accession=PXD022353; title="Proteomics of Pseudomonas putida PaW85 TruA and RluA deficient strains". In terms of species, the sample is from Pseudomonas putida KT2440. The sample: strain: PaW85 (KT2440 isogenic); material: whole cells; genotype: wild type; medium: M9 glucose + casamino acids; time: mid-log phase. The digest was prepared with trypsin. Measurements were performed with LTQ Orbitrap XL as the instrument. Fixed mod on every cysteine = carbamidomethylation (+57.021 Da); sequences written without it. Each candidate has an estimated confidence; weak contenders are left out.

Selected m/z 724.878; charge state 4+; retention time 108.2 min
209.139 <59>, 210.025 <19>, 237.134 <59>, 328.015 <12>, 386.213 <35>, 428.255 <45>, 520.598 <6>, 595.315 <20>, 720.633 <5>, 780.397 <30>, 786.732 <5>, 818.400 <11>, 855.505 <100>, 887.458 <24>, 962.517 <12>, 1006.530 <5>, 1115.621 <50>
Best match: HVTGTVYQSPEKGPDGKPYPGVTLNVR (prob. 60%)
Precursor neutral mass: 2895.483 Da
Peaks accounted for:
855.51 y8
428.26 y8(2+)
1115.62 y10
962.52 y18(2+)
887.46 y25(3+)
237.13 b2
595.32 b6
209.14 a2